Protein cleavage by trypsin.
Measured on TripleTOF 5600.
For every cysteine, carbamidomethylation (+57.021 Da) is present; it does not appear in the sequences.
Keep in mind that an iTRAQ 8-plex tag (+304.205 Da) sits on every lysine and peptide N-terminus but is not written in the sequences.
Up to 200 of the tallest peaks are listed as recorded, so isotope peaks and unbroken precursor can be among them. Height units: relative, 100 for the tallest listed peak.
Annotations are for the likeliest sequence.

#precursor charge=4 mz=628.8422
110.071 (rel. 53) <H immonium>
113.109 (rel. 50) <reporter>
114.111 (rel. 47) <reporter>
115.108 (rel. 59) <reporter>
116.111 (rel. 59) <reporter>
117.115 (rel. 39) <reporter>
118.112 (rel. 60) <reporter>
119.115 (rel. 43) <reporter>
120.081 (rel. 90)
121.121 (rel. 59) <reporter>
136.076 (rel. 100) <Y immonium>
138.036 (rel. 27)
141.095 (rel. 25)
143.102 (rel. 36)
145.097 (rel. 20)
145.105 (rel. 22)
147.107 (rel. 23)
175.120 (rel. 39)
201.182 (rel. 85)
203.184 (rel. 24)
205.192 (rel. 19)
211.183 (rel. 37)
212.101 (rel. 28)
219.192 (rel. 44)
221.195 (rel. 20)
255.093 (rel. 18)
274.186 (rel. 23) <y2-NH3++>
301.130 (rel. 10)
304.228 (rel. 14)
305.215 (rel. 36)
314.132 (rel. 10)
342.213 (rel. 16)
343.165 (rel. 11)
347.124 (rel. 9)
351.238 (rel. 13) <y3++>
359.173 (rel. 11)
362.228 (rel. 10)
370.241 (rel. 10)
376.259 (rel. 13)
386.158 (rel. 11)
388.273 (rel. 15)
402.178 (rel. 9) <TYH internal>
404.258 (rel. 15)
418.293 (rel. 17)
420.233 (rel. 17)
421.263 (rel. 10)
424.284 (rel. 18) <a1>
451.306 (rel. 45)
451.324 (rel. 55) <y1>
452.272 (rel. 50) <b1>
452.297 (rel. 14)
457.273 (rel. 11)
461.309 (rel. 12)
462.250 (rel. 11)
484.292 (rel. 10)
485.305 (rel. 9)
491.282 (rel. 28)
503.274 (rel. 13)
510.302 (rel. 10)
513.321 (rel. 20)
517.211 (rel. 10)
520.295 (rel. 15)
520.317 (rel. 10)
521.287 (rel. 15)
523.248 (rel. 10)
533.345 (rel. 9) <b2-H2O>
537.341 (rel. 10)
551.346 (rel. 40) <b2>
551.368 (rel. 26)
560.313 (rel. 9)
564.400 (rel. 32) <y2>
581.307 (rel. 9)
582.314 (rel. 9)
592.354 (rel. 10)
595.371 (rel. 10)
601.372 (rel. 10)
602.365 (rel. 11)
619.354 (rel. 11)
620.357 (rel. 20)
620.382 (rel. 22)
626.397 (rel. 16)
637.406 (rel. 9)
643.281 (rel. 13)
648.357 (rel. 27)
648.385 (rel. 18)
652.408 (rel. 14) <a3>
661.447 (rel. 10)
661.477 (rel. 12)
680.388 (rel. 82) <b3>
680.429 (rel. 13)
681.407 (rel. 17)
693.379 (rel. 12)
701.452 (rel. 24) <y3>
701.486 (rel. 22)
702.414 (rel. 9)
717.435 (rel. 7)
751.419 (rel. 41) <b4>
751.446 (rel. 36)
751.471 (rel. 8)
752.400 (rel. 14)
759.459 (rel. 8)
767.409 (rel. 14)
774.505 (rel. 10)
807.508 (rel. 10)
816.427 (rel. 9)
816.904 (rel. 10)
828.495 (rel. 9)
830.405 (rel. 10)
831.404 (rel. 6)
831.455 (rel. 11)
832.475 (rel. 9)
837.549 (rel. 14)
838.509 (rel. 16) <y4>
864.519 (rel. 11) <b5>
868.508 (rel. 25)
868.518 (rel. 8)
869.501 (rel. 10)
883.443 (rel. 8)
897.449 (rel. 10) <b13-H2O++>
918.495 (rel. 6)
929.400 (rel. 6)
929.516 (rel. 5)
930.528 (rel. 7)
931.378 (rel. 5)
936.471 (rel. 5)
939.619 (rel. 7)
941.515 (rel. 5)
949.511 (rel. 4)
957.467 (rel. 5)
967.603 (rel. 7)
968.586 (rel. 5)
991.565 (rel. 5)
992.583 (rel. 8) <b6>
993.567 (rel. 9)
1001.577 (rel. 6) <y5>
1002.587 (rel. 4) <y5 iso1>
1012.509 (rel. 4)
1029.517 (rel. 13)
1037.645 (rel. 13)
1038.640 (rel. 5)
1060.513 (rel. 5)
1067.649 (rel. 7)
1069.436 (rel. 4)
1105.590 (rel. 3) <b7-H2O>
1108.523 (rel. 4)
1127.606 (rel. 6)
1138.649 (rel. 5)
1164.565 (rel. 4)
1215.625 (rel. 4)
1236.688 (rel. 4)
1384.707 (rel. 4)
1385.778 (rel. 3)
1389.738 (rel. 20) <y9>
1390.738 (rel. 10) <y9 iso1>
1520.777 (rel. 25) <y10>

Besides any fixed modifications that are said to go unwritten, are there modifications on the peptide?
No.

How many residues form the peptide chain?
The peptide has 16 residues.

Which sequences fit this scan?
FVEALQMGTETYHHLK (99%)

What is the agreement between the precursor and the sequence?
The error is -0.3 ppm, given a calculated m/z of 628.8424.

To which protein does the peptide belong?
phosphopyruvate hydratase (Ahy_A07g031090, A0A445C2U0), residues 240 to 255 (shared; other genes: 1).

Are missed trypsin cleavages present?
Zero missed sites.